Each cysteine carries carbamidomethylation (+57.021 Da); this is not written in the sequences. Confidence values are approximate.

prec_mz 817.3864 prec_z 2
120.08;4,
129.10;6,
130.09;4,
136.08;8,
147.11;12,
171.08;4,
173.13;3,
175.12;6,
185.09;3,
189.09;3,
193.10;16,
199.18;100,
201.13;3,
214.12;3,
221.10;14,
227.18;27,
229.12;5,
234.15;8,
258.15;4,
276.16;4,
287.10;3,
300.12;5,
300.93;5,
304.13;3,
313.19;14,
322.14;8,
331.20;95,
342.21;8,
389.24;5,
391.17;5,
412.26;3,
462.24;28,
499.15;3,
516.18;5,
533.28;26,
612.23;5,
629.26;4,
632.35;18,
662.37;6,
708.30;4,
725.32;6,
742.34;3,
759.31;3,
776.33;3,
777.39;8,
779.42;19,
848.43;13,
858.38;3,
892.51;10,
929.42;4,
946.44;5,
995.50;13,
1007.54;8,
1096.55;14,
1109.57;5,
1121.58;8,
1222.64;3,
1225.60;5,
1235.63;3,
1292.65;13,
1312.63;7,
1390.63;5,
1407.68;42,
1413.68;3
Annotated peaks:
147.11,y1 +K
276.16,y2 +E
389.24,y3 +L
662.37,y5 +CL
777.39,y6 +D
848.43,y7 +A
995.50,y8 +F
1096.55,y9 +T
1225.60,y10 +E
1312.63,y11 +S
1413.68,y12 +T
221.10,b2 +GY
322.14,b3 +T
129.10,y1-H2O
130.09,y1-NH3
258.15,y2-H2O
304.13,b3-H2O
391.17,b4-H2O
193.10,a2
120.08,F immonium
136.08,Y immonium
Likeliest peptide: GYTSETFADCLLEK [confident, 99%]
PTMs: only the fixed ones
Precursor error: +14.7 ppm
Taxon: Brochothrix thermosphacta
Order not shown by the fragments: G1-Y2, C10-L11

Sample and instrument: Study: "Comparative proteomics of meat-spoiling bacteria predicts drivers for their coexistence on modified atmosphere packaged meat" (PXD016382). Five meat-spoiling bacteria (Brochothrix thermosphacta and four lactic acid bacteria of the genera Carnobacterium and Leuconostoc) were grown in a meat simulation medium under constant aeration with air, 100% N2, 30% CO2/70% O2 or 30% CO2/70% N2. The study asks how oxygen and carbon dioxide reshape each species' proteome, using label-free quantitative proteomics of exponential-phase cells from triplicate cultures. The sample: material: bacterial cells; medium: meat simulation medium; time: exponential growth phase. The digest was prepared with trypsin. Mass spectrometer: Q Exactive HF-X. Fragmentation method: HCD.